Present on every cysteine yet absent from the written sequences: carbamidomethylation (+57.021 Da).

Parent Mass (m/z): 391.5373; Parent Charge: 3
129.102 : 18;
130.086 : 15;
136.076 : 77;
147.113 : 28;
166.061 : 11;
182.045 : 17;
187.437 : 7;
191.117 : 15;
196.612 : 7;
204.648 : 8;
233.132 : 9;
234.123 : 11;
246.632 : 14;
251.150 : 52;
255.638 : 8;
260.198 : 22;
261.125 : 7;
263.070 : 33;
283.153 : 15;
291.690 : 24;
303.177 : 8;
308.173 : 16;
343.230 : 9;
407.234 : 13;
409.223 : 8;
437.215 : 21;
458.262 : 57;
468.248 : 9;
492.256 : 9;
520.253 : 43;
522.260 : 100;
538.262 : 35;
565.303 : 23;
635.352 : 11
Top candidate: LHGETIDM(ox)IK
Probability correct: 99%
Mods: oxidation on M8; Elemental formula: C50H85N13O17S; Calculated monoisotopic mass: 1171.5907 Da; Error: -0.5 ppm; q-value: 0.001; Species: Ramazzottius varieornatus; Precursor neutral mass: 1171.590 Da
Fragment assignments: 147.113 is y1, 260.198 is y2, 407.234 is y3, 522.260 is y4, 635.352 is y5, 251.150 is b2, 308.173 is b3, 437.215 is b4, 538.262 is b5, 129.102 is y1-18, 130.086 is y1-17, 458.262 is y4-64, 520.253 is b5-18, 409.223 is a4, 263.070 is int(DM(ox))

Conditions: The study's record names Ramazzottius varieornatus and Hypsibius exemplaris. Recorded for this sample: material: storage cells; treatment: starved 48 h. Cleavage enzyme: trypsin. Instrument used: Orbitrap Exploris 480. Fragmentation used: HCD.